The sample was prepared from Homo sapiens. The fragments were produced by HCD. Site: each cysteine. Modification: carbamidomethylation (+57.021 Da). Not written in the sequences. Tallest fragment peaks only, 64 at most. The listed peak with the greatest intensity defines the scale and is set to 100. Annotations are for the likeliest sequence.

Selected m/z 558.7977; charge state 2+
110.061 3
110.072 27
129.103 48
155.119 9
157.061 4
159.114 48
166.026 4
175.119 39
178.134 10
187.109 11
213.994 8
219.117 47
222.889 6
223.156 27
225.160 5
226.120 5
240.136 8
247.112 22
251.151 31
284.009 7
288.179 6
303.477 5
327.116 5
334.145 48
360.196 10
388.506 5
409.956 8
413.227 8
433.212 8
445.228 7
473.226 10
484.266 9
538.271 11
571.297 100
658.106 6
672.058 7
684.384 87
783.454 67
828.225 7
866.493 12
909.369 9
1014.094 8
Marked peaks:
  175.119 y1
  413.227 y3
  484.266 y4
  571.297 y5
  684.384 y6
  783.454 y7
  187.109 b2
  334.145 b3
  433.212 b4
  866.493 y8-CH4SO
  159.114 a2
  219.117 int(VM[Oxidation]-CO)
  247.112 int(VM[Oxidation])
  360.196 int(M[Oxidation]VL)
  110.072 imm H
Ranking:
#1 SVM[Oxidation]VLSATHR (prob. 0.99)
Mods: oxidation on M3 | Formula: C46H81N15O15S | Calculated monoisotopic mass: 1115.5757 Da | Precursor mass error: +4.6 ppm | Matched intensity: 67% | Bonds covered: 7 of 9 | Source protein: 5'-AMP-activated protein kinase subunit beta-2 (PRKAB2, O43741) | Residues: 249-258 | Taxon: Homo sapiens | Residues the ladder does not order: S1-V2, T8-H9